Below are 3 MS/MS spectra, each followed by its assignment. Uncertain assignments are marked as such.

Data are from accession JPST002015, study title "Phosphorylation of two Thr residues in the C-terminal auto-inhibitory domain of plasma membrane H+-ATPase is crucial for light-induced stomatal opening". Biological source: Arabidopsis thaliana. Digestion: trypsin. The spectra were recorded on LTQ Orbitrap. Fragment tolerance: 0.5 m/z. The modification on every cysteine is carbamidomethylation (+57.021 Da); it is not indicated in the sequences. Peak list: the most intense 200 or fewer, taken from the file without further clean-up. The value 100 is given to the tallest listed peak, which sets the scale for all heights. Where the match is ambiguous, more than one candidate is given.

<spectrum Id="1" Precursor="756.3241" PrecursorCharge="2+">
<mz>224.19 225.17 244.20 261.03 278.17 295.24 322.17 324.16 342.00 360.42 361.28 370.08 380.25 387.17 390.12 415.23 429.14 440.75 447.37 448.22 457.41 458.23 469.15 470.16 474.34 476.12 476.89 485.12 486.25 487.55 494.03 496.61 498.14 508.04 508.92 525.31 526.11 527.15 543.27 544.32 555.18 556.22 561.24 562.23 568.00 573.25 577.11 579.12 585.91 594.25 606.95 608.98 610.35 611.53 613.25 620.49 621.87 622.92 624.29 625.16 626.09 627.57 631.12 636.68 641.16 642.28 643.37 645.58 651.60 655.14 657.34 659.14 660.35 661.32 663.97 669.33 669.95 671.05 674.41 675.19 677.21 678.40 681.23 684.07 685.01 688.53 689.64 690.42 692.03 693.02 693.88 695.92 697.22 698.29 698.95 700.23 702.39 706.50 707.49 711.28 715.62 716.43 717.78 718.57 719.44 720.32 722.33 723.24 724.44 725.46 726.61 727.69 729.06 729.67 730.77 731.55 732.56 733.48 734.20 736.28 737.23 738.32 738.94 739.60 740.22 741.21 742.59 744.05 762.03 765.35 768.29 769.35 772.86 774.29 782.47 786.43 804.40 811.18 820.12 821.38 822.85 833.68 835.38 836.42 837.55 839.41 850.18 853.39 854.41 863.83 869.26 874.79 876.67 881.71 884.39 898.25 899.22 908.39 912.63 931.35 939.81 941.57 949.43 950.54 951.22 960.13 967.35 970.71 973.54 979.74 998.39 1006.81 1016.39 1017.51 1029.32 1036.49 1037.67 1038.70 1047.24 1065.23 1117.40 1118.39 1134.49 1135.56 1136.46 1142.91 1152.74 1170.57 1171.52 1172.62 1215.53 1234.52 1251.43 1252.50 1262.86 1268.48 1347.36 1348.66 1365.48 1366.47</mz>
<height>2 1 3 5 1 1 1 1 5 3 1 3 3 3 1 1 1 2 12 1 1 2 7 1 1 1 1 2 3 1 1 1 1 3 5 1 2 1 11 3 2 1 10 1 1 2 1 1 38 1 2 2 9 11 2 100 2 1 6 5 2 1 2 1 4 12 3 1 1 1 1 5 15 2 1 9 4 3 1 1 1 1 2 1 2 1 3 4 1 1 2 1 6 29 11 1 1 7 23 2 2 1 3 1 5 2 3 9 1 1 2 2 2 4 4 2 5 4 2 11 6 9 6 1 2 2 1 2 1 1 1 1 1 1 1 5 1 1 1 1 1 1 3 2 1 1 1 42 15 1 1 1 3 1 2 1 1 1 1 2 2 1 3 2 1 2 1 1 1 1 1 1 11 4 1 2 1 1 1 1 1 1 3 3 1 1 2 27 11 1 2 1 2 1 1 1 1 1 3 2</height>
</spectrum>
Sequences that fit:
* SSS[Phospho]PGYVGSYSVNK: high, 98%
Ions assigned: {"261.03": "y2", "342.00": "b3", "447.37": "y4", "448.22": "y4 13C", "561.24": "b6-H3PO4", "562.23": "b6-H3PO4 13C", "585.91": "y11++", "610.35": "y5", "620.49": "y12-H3PO4++", "641.16": "b6-H2O", "659.14": "b6", "660.35": "b7-H3PO4", "661.32": "b7-H3PO4 13C", "669.33": "y12++", "697.22": "y6", "707.49": "prec-H3PO4++", "736.28": "y7-H2O", "835.38": "y8-H2O", "853.39": "y8", "854.41": "y8 13C", "884.39": "b9-H2O", "1016.39": "y9", "1017.51": "y9 13C", "1134.49": "b11-H2O", "1170.57": "y11", "1171.52": "y11 13C", "1365.48": "b13", "1366.47": "b13 13C"}

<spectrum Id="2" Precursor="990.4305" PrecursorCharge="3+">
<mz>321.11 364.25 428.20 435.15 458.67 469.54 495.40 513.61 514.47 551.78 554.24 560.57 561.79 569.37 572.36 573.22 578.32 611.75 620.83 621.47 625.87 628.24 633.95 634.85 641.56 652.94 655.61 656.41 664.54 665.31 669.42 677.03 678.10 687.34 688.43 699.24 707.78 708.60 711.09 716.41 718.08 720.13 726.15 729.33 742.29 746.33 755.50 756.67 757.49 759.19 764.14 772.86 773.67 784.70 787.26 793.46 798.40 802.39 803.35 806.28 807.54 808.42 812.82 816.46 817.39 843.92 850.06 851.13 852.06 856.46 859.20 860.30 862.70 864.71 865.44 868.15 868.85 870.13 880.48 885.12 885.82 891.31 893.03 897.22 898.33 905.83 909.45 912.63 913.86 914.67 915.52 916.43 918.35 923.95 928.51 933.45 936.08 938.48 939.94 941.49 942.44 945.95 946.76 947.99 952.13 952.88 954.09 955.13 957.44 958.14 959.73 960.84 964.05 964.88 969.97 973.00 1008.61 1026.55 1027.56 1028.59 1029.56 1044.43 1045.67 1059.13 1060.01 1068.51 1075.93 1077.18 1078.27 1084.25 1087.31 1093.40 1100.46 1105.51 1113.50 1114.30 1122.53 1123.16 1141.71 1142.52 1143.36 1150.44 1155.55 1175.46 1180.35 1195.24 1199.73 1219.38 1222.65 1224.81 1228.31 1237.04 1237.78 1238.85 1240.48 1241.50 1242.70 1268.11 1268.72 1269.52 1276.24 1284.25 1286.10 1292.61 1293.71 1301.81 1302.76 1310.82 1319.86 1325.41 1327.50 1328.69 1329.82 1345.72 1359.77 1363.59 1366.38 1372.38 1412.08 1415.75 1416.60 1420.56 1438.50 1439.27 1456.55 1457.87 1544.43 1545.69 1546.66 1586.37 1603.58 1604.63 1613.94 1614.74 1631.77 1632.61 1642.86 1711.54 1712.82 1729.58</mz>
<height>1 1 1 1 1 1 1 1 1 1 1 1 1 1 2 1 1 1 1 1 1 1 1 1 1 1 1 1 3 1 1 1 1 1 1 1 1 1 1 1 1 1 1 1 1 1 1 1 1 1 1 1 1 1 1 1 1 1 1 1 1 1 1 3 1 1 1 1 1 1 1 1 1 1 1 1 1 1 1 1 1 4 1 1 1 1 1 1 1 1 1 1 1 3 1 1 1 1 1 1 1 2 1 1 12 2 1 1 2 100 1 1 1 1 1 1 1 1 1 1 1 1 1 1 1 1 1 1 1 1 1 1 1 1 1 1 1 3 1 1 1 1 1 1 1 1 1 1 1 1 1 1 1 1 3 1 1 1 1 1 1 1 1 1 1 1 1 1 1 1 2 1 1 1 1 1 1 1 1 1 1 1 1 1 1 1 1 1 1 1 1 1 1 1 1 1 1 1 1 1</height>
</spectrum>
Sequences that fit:
* S[Phospho]LSENDAGRNELFESPVEVEDHNSSK: low, 45%
* SLS[Phospho]ENDAGRNELFESPVEVEDHNSSK: low, 40%
Same sequence; the site is what is uncertain.
Ions assigned, taking the likeliest candidate: {"664.54": "y12++", "891.31": "y24-H2O+++", "958.14": "prec-H3PO4+++", "1240.48": "y11", "1241.50": "y11 13C", "1327.50": "y12", "1328.69": "y12 13C"}

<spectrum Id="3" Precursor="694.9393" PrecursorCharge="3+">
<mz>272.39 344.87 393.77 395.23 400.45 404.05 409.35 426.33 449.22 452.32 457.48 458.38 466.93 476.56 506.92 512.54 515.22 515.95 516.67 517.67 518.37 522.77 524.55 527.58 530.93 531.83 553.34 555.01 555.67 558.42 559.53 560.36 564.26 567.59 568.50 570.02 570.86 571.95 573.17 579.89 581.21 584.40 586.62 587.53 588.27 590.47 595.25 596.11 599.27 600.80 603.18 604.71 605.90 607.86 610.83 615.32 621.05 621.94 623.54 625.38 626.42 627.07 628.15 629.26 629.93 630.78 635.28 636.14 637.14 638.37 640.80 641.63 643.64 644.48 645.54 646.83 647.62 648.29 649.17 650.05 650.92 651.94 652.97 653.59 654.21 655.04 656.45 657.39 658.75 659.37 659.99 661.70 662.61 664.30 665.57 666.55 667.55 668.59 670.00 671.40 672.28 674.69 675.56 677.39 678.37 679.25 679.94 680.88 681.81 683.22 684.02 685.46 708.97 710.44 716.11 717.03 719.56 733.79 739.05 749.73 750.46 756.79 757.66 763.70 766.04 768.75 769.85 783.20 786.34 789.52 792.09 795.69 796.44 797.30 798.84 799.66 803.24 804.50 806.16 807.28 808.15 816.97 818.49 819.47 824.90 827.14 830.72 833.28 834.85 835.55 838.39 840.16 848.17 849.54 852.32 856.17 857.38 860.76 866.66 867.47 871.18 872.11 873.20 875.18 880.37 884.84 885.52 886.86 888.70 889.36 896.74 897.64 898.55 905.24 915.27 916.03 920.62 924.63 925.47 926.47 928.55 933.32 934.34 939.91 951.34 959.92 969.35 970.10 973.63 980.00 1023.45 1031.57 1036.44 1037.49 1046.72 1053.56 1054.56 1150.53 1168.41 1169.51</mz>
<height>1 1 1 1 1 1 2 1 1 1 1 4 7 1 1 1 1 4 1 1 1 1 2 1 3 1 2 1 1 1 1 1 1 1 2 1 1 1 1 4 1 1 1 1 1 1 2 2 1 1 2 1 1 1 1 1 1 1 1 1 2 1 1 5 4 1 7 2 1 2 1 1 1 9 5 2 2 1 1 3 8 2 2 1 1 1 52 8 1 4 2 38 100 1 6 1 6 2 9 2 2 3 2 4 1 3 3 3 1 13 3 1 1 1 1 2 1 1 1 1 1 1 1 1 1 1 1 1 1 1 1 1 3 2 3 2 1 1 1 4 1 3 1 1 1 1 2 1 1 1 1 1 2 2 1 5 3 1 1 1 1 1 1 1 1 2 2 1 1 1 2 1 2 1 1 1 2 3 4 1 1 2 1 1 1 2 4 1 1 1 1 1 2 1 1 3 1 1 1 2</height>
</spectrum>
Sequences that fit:
* HS[Phospho]QSHEEDQEENTYAAK: low, 60%
* HSQS[Phospho]HEEDQEENTYAAK: low, 40%
Same sequence; the site is what is uncertain.
Ions assigned, taking the likeliest candidate: {"409.35": "b7-H3PO4++", "466.93": "b8-H3PO4++", "530.93": "b9-H3PO4++", "553.34": "y5", "579.89": "b9++", "595.25": "b10-H3PO4++", "644.48": "b10++", "662.61": "prec-H3PO4+++", "667.55": "y6", "668.59": "y6 13C", "796.44": "y7", "797.30": "y7 13C", "925.47": "y8", "926.47": "y8 13C", "1053.56": "y9", "1054.56": "y9 13C"}